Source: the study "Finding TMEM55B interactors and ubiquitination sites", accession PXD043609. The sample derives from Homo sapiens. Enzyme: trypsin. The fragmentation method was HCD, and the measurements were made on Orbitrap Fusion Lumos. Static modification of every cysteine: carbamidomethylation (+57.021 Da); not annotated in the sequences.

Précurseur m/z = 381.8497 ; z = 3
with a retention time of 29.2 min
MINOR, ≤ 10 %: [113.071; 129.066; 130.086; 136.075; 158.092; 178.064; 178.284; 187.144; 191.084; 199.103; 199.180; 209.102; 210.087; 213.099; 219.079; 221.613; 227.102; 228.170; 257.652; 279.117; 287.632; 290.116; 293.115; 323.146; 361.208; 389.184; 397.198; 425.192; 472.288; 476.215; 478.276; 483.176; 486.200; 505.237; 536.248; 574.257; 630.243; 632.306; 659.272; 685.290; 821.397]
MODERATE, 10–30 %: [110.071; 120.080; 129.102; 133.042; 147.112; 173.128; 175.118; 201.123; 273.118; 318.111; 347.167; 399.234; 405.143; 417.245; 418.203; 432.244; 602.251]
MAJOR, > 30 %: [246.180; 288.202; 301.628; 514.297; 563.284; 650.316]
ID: GGAHCFPELR
Confidence: 99%
Modified residues: only the fixed ones
Monoisotopic mass: 1142.5291 Da
Protein match: Thiosulfate sulfurtransferase/rhodanese-like domain-containing protein 2 (TSTD2, Q5T7W7)
Neutral mass: 1142.527 Da
Assigned peaks: {"Imm-H": 110.071, "Imm-F": 120.080, "Imm-C(cam)": 133.042, "a3": 158.092, "y1": 175.118, "y4++": 257.652, "y2": 288.202, "b4": 323.146, "y3-H2O": 399.234, "y3": 417.245, "b5": 483.176, "y4": 514.297, "a6": 602.251, "b6": 630.243, "y6": 821.397}